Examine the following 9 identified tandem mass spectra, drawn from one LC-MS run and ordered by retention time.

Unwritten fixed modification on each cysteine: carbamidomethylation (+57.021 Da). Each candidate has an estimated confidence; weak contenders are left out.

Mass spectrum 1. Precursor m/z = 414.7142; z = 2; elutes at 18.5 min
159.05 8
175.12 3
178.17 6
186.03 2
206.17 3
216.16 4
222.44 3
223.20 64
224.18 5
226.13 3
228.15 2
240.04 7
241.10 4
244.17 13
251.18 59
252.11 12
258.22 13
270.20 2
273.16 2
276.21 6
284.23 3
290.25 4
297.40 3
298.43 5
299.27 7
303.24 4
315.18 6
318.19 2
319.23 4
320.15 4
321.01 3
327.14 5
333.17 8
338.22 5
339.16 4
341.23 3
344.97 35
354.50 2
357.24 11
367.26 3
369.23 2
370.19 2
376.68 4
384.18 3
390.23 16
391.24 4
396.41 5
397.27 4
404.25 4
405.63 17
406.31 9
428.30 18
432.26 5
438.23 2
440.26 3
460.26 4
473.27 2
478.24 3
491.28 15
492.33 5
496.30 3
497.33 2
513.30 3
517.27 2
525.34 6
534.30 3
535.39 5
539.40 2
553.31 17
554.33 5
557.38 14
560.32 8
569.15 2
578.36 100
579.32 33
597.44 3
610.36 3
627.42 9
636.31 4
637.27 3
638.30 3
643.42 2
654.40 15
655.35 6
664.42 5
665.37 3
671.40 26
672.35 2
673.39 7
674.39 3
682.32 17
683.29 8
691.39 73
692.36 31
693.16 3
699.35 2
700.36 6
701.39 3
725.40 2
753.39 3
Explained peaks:
578.36  y6
691.39  y7
223.20  a2
251.18  b2
579.32  y6+i
692.36  y7+i
405.63  prec-H2O^2
553.31  b6
682.32  b7
390.23  y4
491.28  y5
258.22  y2-H2O
560.32  y6-H2O
333.17  y3
683.29  b7+i
673.39  y7-H2O
276.21  y2
315.18  y3-H2O
554.33  b6+i
492.33  y5+i
338.22  b3
320.15  b3-H2O
391.24  y4+i
496.30  b5
478.24  b5-H2O
473.27  y5-H2O
Possible sequences:
1. HLSTGGEK, very high, 99%
Intensity explained: 57% | Order not shown by the fragments: none

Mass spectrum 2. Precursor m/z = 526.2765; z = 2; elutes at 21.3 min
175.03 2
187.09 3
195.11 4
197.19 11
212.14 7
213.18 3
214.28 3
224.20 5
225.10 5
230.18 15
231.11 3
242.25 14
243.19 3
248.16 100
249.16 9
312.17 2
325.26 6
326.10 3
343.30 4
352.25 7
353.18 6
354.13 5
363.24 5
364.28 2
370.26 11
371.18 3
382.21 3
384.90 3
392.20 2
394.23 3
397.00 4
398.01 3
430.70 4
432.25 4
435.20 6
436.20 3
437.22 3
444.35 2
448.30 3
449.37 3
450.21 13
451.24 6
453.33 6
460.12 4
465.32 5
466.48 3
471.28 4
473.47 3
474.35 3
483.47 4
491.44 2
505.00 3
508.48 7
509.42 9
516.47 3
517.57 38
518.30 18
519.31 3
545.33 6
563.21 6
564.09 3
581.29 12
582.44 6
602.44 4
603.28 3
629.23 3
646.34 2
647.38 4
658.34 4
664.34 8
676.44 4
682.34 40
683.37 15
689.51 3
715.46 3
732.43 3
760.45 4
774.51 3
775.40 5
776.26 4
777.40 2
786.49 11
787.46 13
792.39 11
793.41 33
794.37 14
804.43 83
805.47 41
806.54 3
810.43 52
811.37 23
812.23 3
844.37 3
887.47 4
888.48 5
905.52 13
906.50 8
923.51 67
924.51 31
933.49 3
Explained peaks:
248.16  y2
804.43  b7
923.51  y8
810.43  y7
805.47  b7+i
682.34  y6
517.57  prec-H2O^2
793.41  y7-NH3
924.51  y8+i
811.37  y7+i
230.18  y2-H2O
683.37  y6+i
242.25  b2
794.37  y7-NH3+i
787.46  b7-NH3
905.52  b8
450.21  y4
581.29  y5
370.26  b3
786.49  b7-H2O
792.39  y7-H2O
664.34  y6-H2O
352.25  b3-H2O
582.44  y5+i
888.48  b8-NH3
225.10  b2-NH3
363.24  y3
224.20  b2-H2O
887.47  b8-H2O
602.44  b5
471.28  b4
432.25  y4-H2O
371.18  b3+i
Possible sequences:
1. KLQTMSDTK, very high, 99%
Intensity explained: 72% | Order not shown by the fragments: none

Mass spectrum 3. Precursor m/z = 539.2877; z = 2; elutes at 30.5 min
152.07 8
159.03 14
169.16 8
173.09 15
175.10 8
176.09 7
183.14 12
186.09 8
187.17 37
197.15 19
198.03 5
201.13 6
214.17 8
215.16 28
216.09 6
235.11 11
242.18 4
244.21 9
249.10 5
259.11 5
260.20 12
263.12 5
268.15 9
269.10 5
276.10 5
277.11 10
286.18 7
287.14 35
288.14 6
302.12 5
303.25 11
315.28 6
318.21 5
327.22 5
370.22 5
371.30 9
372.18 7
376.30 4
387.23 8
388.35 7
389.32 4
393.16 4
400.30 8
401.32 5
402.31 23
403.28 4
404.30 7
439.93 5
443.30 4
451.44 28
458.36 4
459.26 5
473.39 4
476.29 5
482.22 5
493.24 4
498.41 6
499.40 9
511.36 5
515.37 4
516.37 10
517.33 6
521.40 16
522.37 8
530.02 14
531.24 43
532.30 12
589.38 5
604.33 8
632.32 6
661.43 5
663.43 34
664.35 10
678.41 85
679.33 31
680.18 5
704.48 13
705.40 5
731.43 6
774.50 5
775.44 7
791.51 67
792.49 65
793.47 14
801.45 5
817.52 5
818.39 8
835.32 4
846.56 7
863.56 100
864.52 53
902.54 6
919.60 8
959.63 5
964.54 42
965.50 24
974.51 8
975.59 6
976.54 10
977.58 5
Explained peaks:
678.41  y5
791.51  y6
531.24  y4
287.14  b3
679.33  y5+i
451.44  y7-H2O^2
402.31  y3
159.03  b2
532.30  y4+i
303.25  y2
976.54  y8
175.10  y1
400.30  b4
919.60  y7
286.18  y2-NH3
775.44  b7
902.54  y7-NH3
977.58  y8+i
259.11  a3
403.28  y3+i
Possible sequences:
1. TGQLFEVQR, very high, 99%
Intensity explained: 32% | Order not shown by the fragments: none

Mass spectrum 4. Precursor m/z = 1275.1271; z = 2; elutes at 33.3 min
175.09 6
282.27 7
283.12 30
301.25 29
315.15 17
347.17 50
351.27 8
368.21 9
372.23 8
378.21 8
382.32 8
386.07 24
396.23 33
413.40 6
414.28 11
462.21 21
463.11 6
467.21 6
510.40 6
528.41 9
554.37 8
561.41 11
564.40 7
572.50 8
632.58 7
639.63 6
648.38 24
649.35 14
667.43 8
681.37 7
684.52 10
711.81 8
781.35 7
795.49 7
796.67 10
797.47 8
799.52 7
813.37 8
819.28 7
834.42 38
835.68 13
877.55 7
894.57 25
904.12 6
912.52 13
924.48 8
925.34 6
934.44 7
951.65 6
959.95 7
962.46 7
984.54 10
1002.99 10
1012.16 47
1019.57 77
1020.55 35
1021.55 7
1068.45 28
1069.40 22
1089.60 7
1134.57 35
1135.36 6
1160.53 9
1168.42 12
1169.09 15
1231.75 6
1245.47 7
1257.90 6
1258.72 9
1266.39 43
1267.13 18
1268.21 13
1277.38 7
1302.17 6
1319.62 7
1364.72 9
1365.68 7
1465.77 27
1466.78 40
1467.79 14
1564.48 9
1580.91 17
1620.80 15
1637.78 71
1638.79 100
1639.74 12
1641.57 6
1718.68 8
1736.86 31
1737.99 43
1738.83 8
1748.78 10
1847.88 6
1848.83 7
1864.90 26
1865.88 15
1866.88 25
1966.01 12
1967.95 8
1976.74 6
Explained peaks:
1019.57  y9
1637.78  y15
347.17  y3
1012.16  y19^2
1266.39  prec-H2O^2
834.42  y7
1020.55  y9+i
1134.57  y10
396.23  b4-H2O
1736.86  y16
283.12  b3-H2O
301.25  b3
1068.45  y20^2
1465.77  y13
1864.90  y17
894.57  b9-H2O
648.38  y6
462.21  y4
1580.91  y14
1865.88  y17+i
1620.80  y15-NH3
912.52  b9
1966.01  y18
414.28  b4
561.41  y5
1002.99  y19-H2O^2
1258.72  a13
1364.72  y12
667.43  b7-H2O
813.37  b8
795.49  b8-H2O
962.46  y8
1365.68  y12+i
1848.83  y17-NH3+i
463.11  y4+i
510.40  b5-NH3
1847.88  y17-NH3
951.65  b10-H2O
175.09  y1
Possible sequences:
1. VNSILGTQVGDTTEDGKWSVDATR, very high, 99%
Intensity explained: 54% | Order not shown by the fragments: V1-S3, T13-E14, A22-T23

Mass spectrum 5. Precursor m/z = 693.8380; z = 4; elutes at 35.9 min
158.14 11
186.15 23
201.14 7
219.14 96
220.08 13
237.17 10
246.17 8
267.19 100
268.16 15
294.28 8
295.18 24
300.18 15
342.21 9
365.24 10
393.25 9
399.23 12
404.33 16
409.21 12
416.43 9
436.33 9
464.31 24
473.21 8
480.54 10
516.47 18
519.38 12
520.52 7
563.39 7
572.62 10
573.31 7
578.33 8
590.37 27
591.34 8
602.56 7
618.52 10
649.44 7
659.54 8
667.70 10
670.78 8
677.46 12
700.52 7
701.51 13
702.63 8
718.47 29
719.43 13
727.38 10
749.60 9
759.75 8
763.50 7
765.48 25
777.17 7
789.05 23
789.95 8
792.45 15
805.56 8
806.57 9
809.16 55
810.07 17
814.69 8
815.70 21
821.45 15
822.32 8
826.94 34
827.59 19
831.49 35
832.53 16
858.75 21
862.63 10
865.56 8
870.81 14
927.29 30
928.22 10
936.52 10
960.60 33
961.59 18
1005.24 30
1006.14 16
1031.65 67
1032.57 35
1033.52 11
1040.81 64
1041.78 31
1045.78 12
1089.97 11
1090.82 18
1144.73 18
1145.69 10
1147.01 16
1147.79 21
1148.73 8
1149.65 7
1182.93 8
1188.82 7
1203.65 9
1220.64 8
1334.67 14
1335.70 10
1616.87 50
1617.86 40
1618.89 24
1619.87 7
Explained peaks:
267.19  a2
1031.65  y9
1040.81  y19^2
809.16  y14^2
1616.87  y14
1617.86  y14+i
831.49  y7
1032.57  y9+i
826.94  y23^3
960.60  y8
927.29  y16^2
1005.24  y18^2
718.47  y6
590.37  y5
765.48  y21^3
295.18  b2
789.05  y22^3
858.75  y15^2
516.47  y9^2
1144.73  y10
961.59  y8+i
404.33  y3
832.53  y7+i
1147.01  y21^2
821.45  b8
719.43  y6+i
409.21  b3
519.38  y4
1145.69  y10+i
862.63  b16-H2O^2
618.52  b12-H2O^2 or y16^3
727.38  y20^3
749.60  b14^2
416.43  y7^2
822.32  b8+i
1182.93  y22^2
591.34  y5+i
700.52  y6-H2O
Possible sequences:
1. YMNANVAGVHVPDEMIAELQADKEK, very high, 99%
Intensity explained: 55% | Order not shown by the fragments: Y1-M2, P12-E14, K23-K25

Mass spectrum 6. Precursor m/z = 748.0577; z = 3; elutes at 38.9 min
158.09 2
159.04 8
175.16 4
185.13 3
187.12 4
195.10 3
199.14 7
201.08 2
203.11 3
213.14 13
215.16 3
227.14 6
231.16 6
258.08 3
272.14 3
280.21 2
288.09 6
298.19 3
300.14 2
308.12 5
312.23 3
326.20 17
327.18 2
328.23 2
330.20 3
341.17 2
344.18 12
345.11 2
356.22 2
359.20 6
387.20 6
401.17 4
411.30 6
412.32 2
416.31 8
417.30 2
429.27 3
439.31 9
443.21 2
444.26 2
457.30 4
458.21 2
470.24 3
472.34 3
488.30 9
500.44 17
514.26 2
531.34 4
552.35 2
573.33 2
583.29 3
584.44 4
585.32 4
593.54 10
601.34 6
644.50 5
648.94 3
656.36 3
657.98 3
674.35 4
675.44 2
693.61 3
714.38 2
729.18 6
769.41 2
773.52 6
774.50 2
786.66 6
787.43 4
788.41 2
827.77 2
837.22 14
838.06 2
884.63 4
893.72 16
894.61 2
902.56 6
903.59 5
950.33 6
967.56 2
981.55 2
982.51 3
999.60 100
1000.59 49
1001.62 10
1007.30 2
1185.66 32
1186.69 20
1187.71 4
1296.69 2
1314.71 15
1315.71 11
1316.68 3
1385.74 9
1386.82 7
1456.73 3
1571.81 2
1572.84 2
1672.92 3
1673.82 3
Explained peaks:
999.60  y8
1000.59  y8+i
1185.66  y9
1186.69  y9+i
500.44  y8^2
326.20  b3-H2O
893.72  y15^2
1314.71  y10
837.22  y14^2
213.14  b2-H2O
344.18  b3
1315.71  y10+i
593.54  y9^2
439.31  b4-H2O
1385.74  y11
159.04  Imm-W
416.31  y3
1386.82  y11+i
902.56  y7
231.16  b2
773.52  y6
644.50  y5
457.30  b4
531.34  y4
175.16  y1
203.11  a2
1672.92  y14
982.51  y8-NH3
1456.73  y12
1673.82  y14+i
693.61  y11^2
657.98  y10^2
981.55  y8-H2O
774.50  y6+i
552.35  b5-H2O
1571.81  y13
158.09  y1-NH3
1572.84  y13+i
417.30  y3+i
Possible sequences:
1. ETIILTDAAEWPEEIDLKR, very high, 99%
Intensity explained: 67% | Order not shown by the fragments: E1-T2, L17-K18

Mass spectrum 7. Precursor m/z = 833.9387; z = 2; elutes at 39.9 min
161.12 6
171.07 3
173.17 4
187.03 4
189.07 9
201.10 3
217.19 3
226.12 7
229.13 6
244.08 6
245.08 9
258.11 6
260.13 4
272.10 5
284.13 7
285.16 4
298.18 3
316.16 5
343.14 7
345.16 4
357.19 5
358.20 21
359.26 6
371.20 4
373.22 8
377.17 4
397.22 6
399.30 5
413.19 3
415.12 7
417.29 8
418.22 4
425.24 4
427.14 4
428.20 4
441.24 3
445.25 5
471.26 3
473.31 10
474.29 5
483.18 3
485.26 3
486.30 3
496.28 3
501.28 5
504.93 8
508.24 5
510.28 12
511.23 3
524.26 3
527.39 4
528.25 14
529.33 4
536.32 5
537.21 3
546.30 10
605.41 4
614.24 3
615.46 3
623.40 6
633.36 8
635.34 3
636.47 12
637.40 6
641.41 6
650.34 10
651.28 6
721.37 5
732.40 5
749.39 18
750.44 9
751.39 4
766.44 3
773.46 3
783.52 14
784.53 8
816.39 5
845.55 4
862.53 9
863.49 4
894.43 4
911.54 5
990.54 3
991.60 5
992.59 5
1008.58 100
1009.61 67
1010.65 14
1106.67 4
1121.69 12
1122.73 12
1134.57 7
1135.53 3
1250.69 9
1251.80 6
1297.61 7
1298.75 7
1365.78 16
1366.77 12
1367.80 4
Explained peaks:
1008.58  y8
1009.61  y8+i
1365.78  y11
528.25  b5-H2O
783.52  y6
1121.69  y9
636.47  y5
1366.77  y11+i
546.30  b5
473.31  y4
189.07  b2
1250.69  y10
504.93  y8^2
417.29  b4
784.53  y6+i
284.13  b3-H2O
1251.80  y10+i
161.12  a2
637.40  y5+i
641.41  b6-H2O
991.60  y8-NH3
911.54  y7
399.30  b4-H2O
529.33  b5-H2O+i
766.44  y6-NH3
171.07  b2-H2O
Possible sequences:
1. TSIDELPQFYNVLK, very high, 99%
Intensity explained: 47% | Order not shown by the fragments: T1-S2, N11-K14

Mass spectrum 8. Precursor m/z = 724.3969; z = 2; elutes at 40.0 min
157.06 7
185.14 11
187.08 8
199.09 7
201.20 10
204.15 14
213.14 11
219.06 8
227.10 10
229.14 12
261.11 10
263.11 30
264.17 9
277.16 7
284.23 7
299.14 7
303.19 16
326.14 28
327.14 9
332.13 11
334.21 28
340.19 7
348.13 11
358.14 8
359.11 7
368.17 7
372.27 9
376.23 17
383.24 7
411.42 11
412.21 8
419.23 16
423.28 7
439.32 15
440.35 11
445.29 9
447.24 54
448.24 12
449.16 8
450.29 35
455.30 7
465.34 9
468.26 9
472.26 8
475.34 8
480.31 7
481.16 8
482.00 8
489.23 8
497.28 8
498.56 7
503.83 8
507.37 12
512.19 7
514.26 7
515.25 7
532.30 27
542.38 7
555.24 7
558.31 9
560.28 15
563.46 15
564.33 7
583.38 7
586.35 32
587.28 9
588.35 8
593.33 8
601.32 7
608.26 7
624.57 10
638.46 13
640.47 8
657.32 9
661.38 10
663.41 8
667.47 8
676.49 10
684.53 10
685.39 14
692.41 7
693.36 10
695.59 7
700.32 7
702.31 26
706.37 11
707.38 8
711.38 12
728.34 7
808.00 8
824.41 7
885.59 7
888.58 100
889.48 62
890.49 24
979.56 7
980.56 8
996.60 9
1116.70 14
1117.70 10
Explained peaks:
888.58  y8
889.48  y8+i
447.24  b4
450.29  y4
532.30  a5
303.19  y3
419.23  a4
560.28  b5
563.46  y5
204.15  y2
1116.70  y10
448.24  b4+i
332.13  b3
185.14  b2
676.49  y6
1117.70  y10+i
657.32  b6
187.08  y2-NH3
980.56  b9-H2O
885.59  b8
542.38  b5-H2O
564.33  y5+i
Possible sequences:
1. LAM(ox)DIPDIIFVGK, very high, 99%
Intensity explained: 37% | Order not shown by the fragments: L1-A2, G12-K13

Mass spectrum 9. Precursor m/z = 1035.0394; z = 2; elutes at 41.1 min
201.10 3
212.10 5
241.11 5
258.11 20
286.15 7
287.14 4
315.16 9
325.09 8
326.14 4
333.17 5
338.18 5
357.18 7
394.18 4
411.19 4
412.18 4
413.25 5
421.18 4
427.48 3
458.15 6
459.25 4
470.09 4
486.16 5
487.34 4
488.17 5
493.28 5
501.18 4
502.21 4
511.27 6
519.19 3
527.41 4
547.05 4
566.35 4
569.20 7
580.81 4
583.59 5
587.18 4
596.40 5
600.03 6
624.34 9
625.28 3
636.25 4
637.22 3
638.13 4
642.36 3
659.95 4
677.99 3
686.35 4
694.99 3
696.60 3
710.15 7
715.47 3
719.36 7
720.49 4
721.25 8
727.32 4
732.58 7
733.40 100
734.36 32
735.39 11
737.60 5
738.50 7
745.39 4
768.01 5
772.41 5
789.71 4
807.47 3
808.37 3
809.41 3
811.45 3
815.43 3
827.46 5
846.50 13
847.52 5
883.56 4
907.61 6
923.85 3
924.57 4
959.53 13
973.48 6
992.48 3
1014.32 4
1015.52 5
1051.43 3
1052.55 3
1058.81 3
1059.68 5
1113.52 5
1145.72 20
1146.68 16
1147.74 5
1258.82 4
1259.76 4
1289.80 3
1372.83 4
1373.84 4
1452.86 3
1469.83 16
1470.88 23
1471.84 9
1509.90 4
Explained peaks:
733.40  y7
734.36  y7+i
1145.72  y11
258.11  a2
1146.68  y11+i
1469.83  y14
959.53  y9
846.50  y8
315.16  y3-H2O
286.15  b2
357.18  b3
847.52  y8+i
333.17  y3
486.16  b4
1258.82  y12
1372.83  y13
924.57  b8
1259.76  y12+i
1373.84  y13+i
636.25  y6
811.45  b7
1452.86  y14-NH3
715.47  y7-H2O
Possible sequences:
1. WVAENPNISVLIPGMDSVK, very high, 98%
Intensity explained: 45% | Order not shown by the fragments: W1-V2, S9-V10, G14-D16, S17-K19

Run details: Proteolysis was carried out with trypsin. MS instrument: Orbitrap Fusion Lumos | fragmentation: HCD. Fragments were measured at unit resolution, so match them within 0.5 m/z.